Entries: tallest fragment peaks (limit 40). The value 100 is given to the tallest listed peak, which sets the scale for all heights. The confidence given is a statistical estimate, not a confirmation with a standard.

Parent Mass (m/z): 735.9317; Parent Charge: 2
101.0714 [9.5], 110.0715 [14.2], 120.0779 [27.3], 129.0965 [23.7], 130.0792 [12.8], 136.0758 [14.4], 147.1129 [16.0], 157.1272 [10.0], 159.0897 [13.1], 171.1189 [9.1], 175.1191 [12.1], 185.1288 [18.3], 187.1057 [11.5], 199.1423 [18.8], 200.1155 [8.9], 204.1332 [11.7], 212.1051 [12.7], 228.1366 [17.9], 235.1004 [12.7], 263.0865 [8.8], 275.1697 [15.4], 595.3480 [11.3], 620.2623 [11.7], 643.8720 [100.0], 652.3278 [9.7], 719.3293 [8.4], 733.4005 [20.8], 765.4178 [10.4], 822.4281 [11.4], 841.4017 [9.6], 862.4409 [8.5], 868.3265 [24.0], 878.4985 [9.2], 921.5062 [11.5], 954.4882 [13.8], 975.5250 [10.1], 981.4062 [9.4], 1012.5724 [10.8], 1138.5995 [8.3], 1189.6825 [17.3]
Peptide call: IAPPTLLLYVDAGK (99%)
Modified residues: none | Elemental formula: C70H115N15O19 | Calculated mass: 1469.8494 Da | From protein: Adenylate kinase isoenzyme 1 (AK1, P05081) | Species: Gallus gallus | Order not shown by the fragments: I1-A2, P4-L6, Y9-D11
Fragment ions:
136.0758  Y immonium
147.1129  y1
185.1288  b2
187.1057  y2-NH3
204.1332  y2
275.1697  y3
595.3480  y11++
643.8720  y12++
652.3278  y6
765.4178  y7
878.4985  y8
1189.6825  y11
Probably co-isolated: TLHVEEIVPNVIEPSFGIGR [z=3] - y1 175.1191, y7 733.4005, y8 862.4409, b8 921.5062, y9 975.5250

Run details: Sample origin: Gallus gallus. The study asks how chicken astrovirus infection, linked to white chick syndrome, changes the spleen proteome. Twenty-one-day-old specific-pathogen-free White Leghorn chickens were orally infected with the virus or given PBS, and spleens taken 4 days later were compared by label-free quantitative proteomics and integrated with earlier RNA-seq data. Recorded for this sample: strain: specific-pathogen-free White Leghorn; material: spleen; time: 4 days post-infection. The proteins were cleaved with trypsin. Note that the instrument was Q Exactive.